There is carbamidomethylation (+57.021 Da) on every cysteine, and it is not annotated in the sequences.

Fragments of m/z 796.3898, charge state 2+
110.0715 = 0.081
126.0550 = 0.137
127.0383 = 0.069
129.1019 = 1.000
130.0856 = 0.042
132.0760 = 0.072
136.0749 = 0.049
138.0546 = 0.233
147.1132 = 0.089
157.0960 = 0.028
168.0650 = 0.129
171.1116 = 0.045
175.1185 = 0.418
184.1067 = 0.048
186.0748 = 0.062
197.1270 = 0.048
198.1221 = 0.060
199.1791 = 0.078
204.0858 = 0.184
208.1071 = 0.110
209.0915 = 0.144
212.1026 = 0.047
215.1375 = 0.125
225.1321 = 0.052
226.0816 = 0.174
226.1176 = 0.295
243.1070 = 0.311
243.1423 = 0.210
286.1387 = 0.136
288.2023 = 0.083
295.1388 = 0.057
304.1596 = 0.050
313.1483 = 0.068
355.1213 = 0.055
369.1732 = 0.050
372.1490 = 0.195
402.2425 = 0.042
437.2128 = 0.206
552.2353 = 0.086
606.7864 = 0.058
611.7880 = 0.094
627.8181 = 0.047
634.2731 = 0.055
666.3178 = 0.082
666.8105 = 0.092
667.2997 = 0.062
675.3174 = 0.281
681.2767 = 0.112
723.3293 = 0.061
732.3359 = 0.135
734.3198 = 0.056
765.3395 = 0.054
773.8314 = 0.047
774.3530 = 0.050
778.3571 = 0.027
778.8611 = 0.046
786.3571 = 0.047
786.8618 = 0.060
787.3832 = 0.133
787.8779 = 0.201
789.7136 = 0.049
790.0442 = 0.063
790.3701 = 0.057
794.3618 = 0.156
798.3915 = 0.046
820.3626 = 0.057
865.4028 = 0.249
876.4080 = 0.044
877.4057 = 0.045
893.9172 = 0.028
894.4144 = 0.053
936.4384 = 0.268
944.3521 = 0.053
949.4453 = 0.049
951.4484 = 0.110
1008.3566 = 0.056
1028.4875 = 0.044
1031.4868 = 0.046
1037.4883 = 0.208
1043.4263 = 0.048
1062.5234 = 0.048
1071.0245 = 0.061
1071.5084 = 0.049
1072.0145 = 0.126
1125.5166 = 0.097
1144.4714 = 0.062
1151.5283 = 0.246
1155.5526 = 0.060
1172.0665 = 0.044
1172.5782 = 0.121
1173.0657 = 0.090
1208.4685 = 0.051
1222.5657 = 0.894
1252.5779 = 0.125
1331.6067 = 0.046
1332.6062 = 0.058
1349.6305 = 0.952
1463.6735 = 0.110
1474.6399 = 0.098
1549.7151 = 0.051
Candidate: KNPTNTAALEDFDR (secure)
Chemical formula: C67H106N20O25 | Monoisotopic mass: 1590.7638 Da | Share of listed intensity explained: 40% | Bonds covered: 12 of 13 | Species: Nasonia vitripennis | Precursor neutral mass: 1590.765 Da | Order not fixed by the main ion series: F12-D13
Ions assigned: 175.1185 = y1; 225.1321 = b2-H2O; 226.1176 = b2-NH3; 243.1423 = b2; 295.1388 = internal-NPT-H2O; 313.1483 = internal-NPT; 437.2128 = y3; 552.2353 = y4; 666.3178 = y12-H2O++; 666.8105 = y12-NH3++; 675.3174 = y12++; 681.2767 = y5; 723.3293 = y13-H2O++; 732.3359 = y13++; 787.3832 = p-H2O++; 787.8779 = p-NH3++; 794.3618 = y6; 865.4028 = y7; 936.4384 = y8; 1037.4883 = y9; 1151.5283 = y10; 1155.5526 = b11; 1252.5779 = y11; 1331.6067 = y12-H2O; 1332.6062 = y12-NH3; 1349.6305 = y12; 1463.6735 = y13
Likely interfering peptide: NQEPSSGSNEFLER [z=2] - 243.1070 = b2; 304.1596 = y2; 372.1490 = b3; 951.4484 = y8; 1125.5166 = y10; 1222.5657 = y11

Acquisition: The sample material stems from Nasonia vitripennis. enzyme=trypsin. The peptides were measured on Q Exactive HF.